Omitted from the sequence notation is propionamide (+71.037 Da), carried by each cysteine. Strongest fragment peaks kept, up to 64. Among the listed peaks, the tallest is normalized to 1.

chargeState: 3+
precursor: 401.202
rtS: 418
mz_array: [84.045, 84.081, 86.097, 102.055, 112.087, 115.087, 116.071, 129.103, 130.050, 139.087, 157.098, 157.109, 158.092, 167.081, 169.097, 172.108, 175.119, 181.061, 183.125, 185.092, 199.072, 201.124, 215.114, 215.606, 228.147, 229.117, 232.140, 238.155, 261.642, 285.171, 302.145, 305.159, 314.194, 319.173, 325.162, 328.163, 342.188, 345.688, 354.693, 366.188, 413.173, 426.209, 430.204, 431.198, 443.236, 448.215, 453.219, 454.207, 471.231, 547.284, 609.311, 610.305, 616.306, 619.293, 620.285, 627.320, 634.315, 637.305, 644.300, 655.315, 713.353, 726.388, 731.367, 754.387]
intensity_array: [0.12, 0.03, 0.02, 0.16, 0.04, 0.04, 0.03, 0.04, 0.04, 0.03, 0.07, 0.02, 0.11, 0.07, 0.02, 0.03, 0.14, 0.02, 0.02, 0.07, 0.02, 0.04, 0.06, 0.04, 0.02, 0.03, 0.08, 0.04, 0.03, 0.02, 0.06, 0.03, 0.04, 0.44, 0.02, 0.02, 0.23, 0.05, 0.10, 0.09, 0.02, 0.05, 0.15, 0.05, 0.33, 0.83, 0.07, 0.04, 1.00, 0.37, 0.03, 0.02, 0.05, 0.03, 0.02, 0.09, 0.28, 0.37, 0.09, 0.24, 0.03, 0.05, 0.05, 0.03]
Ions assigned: 175.119 is y1 +R; 448.215 is y4 +SDA; 547.284 is y5 +V; 215.114 is b5^2; 655.315 is b7 +PE; 328.163 is b7^2; 754.387 is b8 +V; 157.109 is y1-18; 158.092 is y1-17; 228.147 is y2-18; 430.204 is y4-18; 215.606 is y4-18^2; 637.305 is b7-18; 627.320 is a7; 726.388 is a8; 84.045 is Imm-E-18; 102.055 is Imm-E; 112.087 is Imm-R-17
Best match: GGSRAPEVSDAR
How sure: 0.90
Could also be: none found
Mods: none
Chemical formula: C47H80N18O19
Monoisotopic mass: 1200.5847 Da
Explained intensity: 42%
Bonds covered: 4 of 11
Protein: Transcription factor ATOH8 (ATOH8, Q96SQ7)
Position in protein: 97-108
Order not shown by the fragments: G1-A5, P6-E7, S9-A11

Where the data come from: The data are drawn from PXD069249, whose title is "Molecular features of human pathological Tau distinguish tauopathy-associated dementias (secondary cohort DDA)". This one is from Homo sapiens. Recorded for this sample: material: brain tissue, Brodmann area 39; extract: sarkosyl-insoluble fraction; clinical group: Pick's disease. Protein digestion was performed with trypsin. Fragment spectra were generated by HCD and measured on Q Exactive HF.